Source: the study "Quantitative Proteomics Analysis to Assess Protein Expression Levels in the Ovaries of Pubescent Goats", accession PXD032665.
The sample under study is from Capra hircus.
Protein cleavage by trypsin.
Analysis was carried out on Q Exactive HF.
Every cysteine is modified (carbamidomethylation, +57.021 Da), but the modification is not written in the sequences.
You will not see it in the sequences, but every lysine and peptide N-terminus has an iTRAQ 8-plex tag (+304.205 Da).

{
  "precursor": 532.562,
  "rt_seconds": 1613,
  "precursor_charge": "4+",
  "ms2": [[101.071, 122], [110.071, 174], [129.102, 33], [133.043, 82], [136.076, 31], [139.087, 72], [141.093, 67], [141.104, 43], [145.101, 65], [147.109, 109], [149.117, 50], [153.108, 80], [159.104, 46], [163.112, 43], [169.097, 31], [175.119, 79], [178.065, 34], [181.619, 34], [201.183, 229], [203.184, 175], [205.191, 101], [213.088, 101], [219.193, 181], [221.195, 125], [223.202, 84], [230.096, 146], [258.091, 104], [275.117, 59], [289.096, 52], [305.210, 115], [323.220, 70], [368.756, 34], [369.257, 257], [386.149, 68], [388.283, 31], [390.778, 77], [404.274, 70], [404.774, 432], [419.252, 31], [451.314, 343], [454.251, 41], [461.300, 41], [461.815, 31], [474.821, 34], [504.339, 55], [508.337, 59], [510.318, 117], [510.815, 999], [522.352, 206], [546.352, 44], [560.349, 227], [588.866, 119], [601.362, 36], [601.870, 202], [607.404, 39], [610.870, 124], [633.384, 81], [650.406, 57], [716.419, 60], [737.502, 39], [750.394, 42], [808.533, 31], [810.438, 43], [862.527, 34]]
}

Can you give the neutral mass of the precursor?
The neutral mass is 2126.219 Da, from (m/z − 1.00728) × 4.

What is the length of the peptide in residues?
A total of 11 residues.

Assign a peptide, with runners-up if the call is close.
  KAPDVTPCQAK (high)

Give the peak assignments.
451.314: y1 | 522.352: y2 | 650.406: y3 | 810.438: y4 | 454.251: y5^2 | 737.502: b1 | 369.257: b1^2 | 808.533: b2 | 404.774: b2^2 | 510.815: b4^2 | 560.349: b5^2 | 610.870: b6^2 | 504.339: y2-18 | 633.384: y3-17 | 601.870: b6-18^2 | 169.097: int(AP) | 258.091: int(PC) | 289.096: int(CQ) | 386.149: int(PCQ) | 101.071: imm. Q | 133.043: imm. C(cam) | 305.210: tag ion

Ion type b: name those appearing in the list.
b1, b2, b4, b5 and b6.

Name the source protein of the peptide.
DNA ligase (A0A8C2RQ19), residues 1103 to 1113 (shared; other genes: 5).

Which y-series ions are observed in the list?
y1, y2, y3, y4 and y5.

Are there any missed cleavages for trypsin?
1 skipped, after K1.